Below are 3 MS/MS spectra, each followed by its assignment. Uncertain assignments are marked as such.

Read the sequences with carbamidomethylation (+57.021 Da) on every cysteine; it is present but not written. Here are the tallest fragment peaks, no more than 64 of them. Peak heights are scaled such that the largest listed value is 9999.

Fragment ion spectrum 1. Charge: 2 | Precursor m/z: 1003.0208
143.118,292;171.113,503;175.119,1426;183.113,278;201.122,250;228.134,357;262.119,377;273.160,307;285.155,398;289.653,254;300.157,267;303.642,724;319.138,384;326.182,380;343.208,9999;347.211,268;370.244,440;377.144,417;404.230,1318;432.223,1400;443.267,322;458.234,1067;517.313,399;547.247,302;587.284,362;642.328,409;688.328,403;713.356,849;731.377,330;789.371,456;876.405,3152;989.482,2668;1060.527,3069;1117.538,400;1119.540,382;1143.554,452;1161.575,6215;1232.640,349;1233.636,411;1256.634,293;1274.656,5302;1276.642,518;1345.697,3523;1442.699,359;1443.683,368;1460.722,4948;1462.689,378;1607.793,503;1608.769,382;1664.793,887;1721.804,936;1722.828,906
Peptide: IGIGGFN[Deamidated]ALTALSTTEDPAR
Probability: 99%
Chemical formula: C87H141N23O31
Intensity explained: 82%
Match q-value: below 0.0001
Order not fixed by the main ion series: I1-G2, I3-G4, P18-A19
Peak identities:
175.119: y1 +R
343.208: y3 +PA
458.234: y4 +D
587.284: y5 +E
688.328: y6 +T
789.371: y7 +T
876.405: y8 +S
989.482: y9 +L
1060.527: y10 +A
1161.575: y11 +T
1274.656: y12 +L
1345.697: y13 +A
1460.722: y14 +N[Deamidated]
1607.793: y15 +F
1664.793: y16 +G
171.113: b2 +IG
731.377: b8
326.182: y3-NH3
1143.554: y11-H2O
1256.634: y12-H2O
1442.699: y14-H2O
1443.683: y14-NH3
642.328: b7-H2O
713.356: b8-H2O
143.118: a2
183.113: internal LS-H2O
201.122: internal LS
228.134: internal GIG
262.119: internal GGF
285.155: internal GIGG
300.157: internal N[Deamidated]AL
377.144: internal GGFN[Deamidated]

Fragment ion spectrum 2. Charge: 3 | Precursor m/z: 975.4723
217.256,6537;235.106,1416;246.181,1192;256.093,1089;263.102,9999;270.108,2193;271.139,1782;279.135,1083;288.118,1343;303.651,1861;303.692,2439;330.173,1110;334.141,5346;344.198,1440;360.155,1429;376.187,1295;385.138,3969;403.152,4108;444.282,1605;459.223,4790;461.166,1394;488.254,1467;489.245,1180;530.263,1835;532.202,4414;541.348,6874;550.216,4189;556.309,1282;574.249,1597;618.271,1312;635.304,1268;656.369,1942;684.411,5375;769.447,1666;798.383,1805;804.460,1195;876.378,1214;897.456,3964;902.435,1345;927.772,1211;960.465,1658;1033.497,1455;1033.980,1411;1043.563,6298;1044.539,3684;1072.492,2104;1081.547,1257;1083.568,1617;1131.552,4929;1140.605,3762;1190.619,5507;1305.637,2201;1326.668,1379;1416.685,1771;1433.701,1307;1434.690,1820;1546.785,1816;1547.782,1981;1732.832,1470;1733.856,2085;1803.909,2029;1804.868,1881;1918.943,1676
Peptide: FDASEIPVFN[Deamidated]AGEIQDFPFDKYFVK
Probability: 70%
Alternatives: FDASEIPVFNAGEIQ[Deamidated]DFPFDKYFVK (20%)
Same sequence; the site is what is uncertain.
Peak identities for the leading candidate:
246.181: y2 +VK
556.309: y4 +YF
684.411: y5 +K
1043.563: y8 +PFD
1190.619: y9 +F
1305.637: y10 +D
1433.701: y11 +Q
1546.785: y12 +I
1732.832: y14 +GE
1803.909: y15 +A
902.435: y15++
1918.943: y16 +N[Deamidated]
1033.497: y17++ +F
1131.552: y19++ +PV
263.102: b2 +FD
334.141: b3 +A
550.216: b5 +SE
1416.685: y11-NH3
532.202: b5-H2O
235.106: a2
270.108: internal ASE-H2O
288.118: internal ASE
344.198: internal PVF
360.155: internal DFP
459.223: internal PVFN[Deamidated]
530.263: internal PVFN[Deamidated]A
798.383: internal PFDKYF
1547.782: y12 13C

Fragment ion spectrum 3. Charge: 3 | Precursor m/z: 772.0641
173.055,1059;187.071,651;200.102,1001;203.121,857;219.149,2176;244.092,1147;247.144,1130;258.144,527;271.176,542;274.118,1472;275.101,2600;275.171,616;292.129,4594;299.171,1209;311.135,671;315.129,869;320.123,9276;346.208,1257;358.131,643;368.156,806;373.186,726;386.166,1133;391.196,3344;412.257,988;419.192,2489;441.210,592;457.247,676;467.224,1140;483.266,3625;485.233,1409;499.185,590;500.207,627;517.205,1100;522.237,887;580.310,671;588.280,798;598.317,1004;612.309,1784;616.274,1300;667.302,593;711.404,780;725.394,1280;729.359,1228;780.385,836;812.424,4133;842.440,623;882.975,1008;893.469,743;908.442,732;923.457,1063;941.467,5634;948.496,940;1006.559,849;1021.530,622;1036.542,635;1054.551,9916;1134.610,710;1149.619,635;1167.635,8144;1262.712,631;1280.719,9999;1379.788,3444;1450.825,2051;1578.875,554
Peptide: N[Deamidated]GFVMGEGAAVLILESLEHAQK
Probability: 95%
Chemical formula: C102H164N26O33S
Intensity explained: 76%
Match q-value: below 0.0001
Order not fixed by the main ion series: N1-G2, G6-E7, G8-A9, Q21-K22
Peak identities:
275.171: y2 +QK
346.208: y3 +A
483.266: y4 +H
612.309: y5 +E
725.394: y6 +L
812.424: y7 +S
941.467: y8 +E
1054.551: y9 +L
1167.635: y10 +I
1280.719: y11 +L
1379.788: y12 +V
1450.825: y13 +A
1578.875: y15 +GA
882.975: y17++ +GE
948.496: y18++ +M
173.055: b2 +N[Deamidated]G
320.123: b3 +F
419.192: b4 +V
258.144: y2-NH3
923.457: y8-H2O
1036.542: y9-H2O
1149.619: y10-H2O
1262.712: y11-H2O
292.129: a3
391.196: a4
187.071: internal GE
200.102: internal AQ
219.149: internal FV-CO
244.092: internal GEG
247.144: internal FV
299.171: internal GAAV
315.129: internal GEGA
467.224: internal SLEH

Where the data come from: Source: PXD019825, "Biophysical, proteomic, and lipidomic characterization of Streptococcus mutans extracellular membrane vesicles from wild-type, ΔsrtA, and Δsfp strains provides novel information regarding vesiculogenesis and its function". The sample was taken from Streptococcus mutans serotype C. The proteins underwent trypsin digestion. The mass spectrometer used for acquisition was Q Exactive HF.